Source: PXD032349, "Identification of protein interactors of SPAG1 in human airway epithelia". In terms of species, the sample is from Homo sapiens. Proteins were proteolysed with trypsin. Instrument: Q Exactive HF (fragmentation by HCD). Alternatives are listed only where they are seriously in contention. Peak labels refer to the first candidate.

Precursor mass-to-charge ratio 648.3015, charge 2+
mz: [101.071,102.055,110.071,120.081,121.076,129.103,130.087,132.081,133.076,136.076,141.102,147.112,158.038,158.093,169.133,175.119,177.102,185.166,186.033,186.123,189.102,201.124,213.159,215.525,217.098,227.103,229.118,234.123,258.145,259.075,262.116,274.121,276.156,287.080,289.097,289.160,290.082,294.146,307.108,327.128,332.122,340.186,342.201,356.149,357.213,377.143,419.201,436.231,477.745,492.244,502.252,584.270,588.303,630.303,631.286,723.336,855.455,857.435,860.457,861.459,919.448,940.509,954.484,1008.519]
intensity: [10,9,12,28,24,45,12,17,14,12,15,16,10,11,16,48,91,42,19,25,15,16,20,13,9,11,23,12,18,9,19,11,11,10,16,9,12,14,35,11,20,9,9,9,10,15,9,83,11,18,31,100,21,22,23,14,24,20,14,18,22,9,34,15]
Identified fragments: imm(Q) = 101.071; imm(F) = 120.081; y1-H2O = 129.103; y1-NH3 = 130.087; y1 = 147.112; a1 = 177.102; a2 = 234.123; b2 = 262.116; y2 = 294.146; b3 = 377.143; y6 = 723.336; y8-CH4SO = 855.455; y8 = 919.448
ID: (+57.02)-FGDPVVQSDM(+15.99)K [0.60]